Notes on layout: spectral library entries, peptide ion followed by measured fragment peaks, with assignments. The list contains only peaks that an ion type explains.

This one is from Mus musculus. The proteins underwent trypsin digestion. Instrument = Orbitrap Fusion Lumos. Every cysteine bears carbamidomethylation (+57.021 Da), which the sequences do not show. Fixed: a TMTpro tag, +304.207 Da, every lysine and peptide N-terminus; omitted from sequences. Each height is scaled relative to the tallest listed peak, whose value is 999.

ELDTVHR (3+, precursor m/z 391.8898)
110.071	999	imm H
112.087	84	imm R-17
156.592	88	y2^2
158.092	136	y1-17
175.119	810	y1
294.167	64	y2-18
295.151	170	y2-17
305.214	762	tag ion
312.177	409	y2
406.262	330	a1
411.246	170	y3
434.257	865	b1
512.293	183	y4
547.340	127	b2
627.320	131	y5
662.367	181	b3
Certainty: near certain, 99%

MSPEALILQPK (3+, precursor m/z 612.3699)
199.180	46	int. LI-28
227.102	53	int. PE
227.175	21	int. LI
242.149	41	int. LQ
274.689	74	y2^2
298.139	22	int. PEA
305.214	139	tag ion
436.254	106	b1
451.319	393	y1
505.276	53	b2-18
508.340	27	y6^2
523.286	233	b2
548.372	872	y2
592.344	32	a3
620.338	44	b3
658.419	56	y3-18
676.429	25	y3
749.381	549	b4
789.514	42	y4
792.424	64	a5
820.418	999	b5
905.506	60	a6
933.502	563	b6
1046.585	74	b7
Certainty: near certain, 99%